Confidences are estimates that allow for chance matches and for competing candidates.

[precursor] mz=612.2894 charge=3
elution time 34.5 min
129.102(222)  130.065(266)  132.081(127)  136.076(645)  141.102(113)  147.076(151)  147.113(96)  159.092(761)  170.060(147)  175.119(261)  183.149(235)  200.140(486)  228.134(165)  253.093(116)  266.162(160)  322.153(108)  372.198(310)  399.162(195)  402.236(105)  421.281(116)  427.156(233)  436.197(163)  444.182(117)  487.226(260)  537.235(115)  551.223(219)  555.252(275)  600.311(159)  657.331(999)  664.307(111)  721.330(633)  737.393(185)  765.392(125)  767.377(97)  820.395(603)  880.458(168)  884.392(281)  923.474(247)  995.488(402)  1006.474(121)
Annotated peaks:
175.119 y1 +R
436.197 y3 +M[+15.9949]N
551.223 y4 +D
664.307 y5 +L
721.330 y6 +G
884.392 y7 +Y
427.156 b4
555.252 b5 +K
765.392 b7 +PI
372.198 y3-CH4SO
487.226 y4-CH4SO
600.311 y5-CH4SO
657.331 y6-CH4SO
820.395 y7-CH4SO
1006.474 y8-CH4SO
147.076 a2
399.162 a4
737.393 a7
136.076 Imm-Y
159.092 Imm-W
Top candidate: SSDHKPIWYGLDM[+15.9949]NR (prob. 99%)
PTMs: oxidation on M13
Precursor mass error: -0.2 ppm
Explained intensity: 65%
Cleavages seen: 9 of 14
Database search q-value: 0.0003
Protein's organism: Canis lupus
Precursor neutral mass: 1833.846 Da
Order not fixed by the main ion series: S1-H4, P6-I7, M13-N14

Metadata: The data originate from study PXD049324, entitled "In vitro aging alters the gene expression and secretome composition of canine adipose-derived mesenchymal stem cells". Source species: Canis lupus familiaris. Experimental condition: strain: adipose-derived mesenchymal stem cells; material: secretome (conditioned culture medium); health: healthy donor; medium: serum-free DMEM low glucose, 48 h; extract: TCA/deoxycholate protein precipitation, trypsin digest. Enzymatic digestion was performed using trypsin. These spectra were measured on Q Exactive Plus.